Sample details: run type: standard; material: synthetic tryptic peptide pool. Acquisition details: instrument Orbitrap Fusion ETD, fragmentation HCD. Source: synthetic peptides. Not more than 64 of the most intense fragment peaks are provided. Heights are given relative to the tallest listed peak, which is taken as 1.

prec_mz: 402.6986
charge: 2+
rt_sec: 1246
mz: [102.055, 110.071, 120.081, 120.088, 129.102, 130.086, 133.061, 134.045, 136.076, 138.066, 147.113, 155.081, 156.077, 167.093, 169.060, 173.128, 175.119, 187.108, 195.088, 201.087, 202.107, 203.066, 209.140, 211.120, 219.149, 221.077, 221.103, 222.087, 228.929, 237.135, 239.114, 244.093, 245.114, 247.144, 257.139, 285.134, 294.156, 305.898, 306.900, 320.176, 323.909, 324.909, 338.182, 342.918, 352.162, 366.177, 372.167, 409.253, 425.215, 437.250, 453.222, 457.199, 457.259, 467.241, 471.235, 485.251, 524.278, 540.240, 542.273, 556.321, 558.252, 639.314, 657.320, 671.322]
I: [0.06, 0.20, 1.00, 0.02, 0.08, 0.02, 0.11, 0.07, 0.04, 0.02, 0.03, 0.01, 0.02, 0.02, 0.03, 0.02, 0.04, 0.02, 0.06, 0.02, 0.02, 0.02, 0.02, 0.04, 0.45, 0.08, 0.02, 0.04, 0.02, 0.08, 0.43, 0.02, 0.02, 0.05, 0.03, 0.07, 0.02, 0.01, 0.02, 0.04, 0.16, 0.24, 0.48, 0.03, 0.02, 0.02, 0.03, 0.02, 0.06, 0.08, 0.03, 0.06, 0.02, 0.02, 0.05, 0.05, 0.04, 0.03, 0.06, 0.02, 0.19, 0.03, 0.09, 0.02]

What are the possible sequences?
1. FVTHVSD (99%)

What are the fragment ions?
ion	m/z
imm(H)	110.071
imm(F)	120.081
y1	134.045
internal VS	187.108
y2-H2O	203.066
internal HV-CO	209.140
internal TH-CO	211.120
a2	219.149
y2	221.077
internal TH-H2O	221.103
internal HV	237.135
internal TH	239.114
b2	247.144
internal VTH-H2O	320.176
internal VTH	338.182
internal THVS	425.215
internal VTHV	437.250
a4	457.259
b4-H2O	467.241
b4	485.251
y5-H2O	540.240
y5	558.252
y6-H2O	639.314
y6	657.320

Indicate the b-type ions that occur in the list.
b2 and b4.

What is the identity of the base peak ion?
m/z 120.081 is assigned as imm(F), that is, the immonium ion of phenylalanine.

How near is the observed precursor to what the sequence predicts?
Theory gives m/z 402.6980; the error is then +1.6 ppm.